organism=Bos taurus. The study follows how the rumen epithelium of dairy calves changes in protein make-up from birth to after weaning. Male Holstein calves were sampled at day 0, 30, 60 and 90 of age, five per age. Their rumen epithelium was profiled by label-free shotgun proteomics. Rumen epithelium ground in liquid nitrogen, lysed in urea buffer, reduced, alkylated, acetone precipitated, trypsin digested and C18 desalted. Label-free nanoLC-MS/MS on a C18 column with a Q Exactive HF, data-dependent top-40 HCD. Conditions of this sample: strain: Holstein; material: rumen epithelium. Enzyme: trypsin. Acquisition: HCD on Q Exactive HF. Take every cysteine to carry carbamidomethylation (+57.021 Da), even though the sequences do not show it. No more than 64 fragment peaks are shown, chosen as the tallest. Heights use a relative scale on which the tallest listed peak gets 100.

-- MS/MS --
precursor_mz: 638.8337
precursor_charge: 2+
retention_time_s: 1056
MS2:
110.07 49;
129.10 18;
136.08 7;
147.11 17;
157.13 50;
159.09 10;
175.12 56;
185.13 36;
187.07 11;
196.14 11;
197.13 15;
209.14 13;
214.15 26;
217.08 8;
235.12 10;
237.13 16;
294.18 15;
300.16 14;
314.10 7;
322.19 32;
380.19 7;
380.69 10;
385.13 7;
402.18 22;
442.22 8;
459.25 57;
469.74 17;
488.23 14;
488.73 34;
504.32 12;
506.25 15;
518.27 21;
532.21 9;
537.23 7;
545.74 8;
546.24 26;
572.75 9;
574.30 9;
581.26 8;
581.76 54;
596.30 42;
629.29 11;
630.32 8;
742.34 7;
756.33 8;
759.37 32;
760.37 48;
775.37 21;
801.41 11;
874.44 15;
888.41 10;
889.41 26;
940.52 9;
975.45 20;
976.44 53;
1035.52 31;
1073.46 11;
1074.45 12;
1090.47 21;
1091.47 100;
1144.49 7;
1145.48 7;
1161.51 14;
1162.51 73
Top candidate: QLPHCHPLFK (0.99)
PTMs: only the fixed ones
Theoretical neutral mass: 1275.6546 Da
Bonds covered: 6 of 9
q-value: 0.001
Annotation: H immonium = 110.07 | y8 = 1035.52 | a2 = 214.15 | y8^2 = 518.27 | y1-H2O = 129.10 | y1 = 147.11 | y7^2 = 469.74 | y2 = 294.18 | y4 = 504.32 | y6 = 801.41 | precursor-NH3^2 = 630.32 | b6-NH3 = 756.33